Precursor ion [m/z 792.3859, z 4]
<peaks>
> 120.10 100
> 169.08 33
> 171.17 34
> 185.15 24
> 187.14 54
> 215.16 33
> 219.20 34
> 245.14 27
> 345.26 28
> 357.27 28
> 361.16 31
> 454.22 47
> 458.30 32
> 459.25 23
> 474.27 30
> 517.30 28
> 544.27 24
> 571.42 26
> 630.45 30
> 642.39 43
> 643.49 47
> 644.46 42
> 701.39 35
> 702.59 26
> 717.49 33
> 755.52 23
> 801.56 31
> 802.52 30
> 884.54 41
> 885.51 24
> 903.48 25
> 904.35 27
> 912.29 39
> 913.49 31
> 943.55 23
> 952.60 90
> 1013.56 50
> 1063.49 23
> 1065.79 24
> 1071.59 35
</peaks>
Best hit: LDGASLHFAPM[+15.9949]EFPAVADFAC[+57.0215]TTALVEAAK
P(correct): 0.90
Modified residues: oxidation on M11 and carbamidomethylation on C21
Molecular formula: C142H216N34O44S2
Monoisotopic mass: 3165.5151 Da
Error: -0.2 ppm
Order not fixed by the main ion series: L1-A4, S5-A9, P10-E12, F13-D18, F19-A20, V26-K30
Peak identities:
<peaks>
> 120.10 100 <imm F>
> 169.08 33 <unassigned>
> 171.17 34 <unassigned>
> 185.15 24 <unassigned>
> 187.14 54 <unassigned>
> 215.16 33 <unassigned>
> 219.20 34 <unassigned>
> 245.14 27 <unassigned>
> 345.26 28 <unassigned>
> 357.27 28 <b4>
> 361.16 31 <unassigned>
> 454.22 47 <unassigned>
> 458.30 32 <unassigned>
> 459.25 23 <unassigned>
> 474.27 30 <unassigned>
> 517.30 28 <y5>
> 544.27 24 <unassigned>
> 571.42 26 <unassigned>
> 630.45 30 <y6>
> 642.39 43 <unassigned>
> 643.49 47 <b12^2>
> 644.46 42 <unassigned>
> 701.39 35 <y7>
> 702.59 26 <unassigned>
> 717.49 33 <unassigned>
> 755.52 23 <unassigned>
> 801.56 31 <unassigned>
> 802.52 30 <unassigned>
> 884.54 41 <unassigned>
> 885.51 24 <unassigned>
> 903.48 25 <y9>
> 904.35 27 <unassigned>
> 912.29 39 <b9>
> 913.49 31 <unassigned>
> 943.55 23 <b18^2>
> 952.60 90 <unassigned>
> 1013.56 50 <unassigned>
> 1063.49 23 <y10>
> 1065.79 24 <unassigned>
> 1071.59 35 <unassigned>
</peaks>

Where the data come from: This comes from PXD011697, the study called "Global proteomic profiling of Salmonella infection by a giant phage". Sample species: Salmonella phage SPN3US. Sample conditions: material: cells; medium: M9CA medium with glucose. Digest: trypsin. The experiment used Orbitrap Fusion Lumos as its mass spectrometer. Fragments were measured at unit resolution, so match them within 0.5 m/z.